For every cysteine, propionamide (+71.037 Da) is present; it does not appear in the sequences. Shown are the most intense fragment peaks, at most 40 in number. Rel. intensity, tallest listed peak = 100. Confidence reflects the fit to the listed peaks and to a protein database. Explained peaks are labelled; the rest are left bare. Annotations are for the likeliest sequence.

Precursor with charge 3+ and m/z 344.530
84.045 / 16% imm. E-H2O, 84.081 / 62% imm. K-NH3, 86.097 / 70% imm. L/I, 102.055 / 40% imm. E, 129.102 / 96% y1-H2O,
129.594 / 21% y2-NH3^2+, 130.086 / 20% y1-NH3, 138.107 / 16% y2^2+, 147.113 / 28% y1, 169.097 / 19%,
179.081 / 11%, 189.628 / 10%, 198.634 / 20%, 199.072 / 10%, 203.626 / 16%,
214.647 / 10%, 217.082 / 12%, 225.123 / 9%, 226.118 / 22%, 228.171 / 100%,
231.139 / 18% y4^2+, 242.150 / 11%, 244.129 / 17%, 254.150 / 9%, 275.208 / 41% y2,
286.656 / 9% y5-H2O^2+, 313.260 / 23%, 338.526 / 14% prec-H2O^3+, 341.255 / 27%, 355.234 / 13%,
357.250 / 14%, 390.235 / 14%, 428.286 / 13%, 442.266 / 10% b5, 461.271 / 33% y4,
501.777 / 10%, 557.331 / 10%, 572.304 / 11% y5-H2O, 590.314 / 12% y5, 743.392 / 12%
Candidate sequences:
1. TIIGGEGEKK - high, 90%
Explained intensity: 56%
Cleavages seen: 4 of 9
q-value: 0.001
Protein match: U3 small nucleolar RNA-associated protein 25 homolog (UTP25, A0AAA9U1V5)
Species: Bos taurus
Neutral mass: 1030.568 Da
Stretches of unproven order: T1-G5, G7-E8

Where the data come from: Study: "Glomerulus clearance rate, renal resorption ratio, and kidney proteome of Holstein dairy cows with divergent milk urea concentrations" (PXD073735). The biological source of the sample is Bos taurus. Experimental condition: strain: German Holstein; material: kidney cortex and medulla; medium: total mixed ration, 15% crude protein. Proteins were subjected to digestion with trypsin. Run on Q Exactive HF.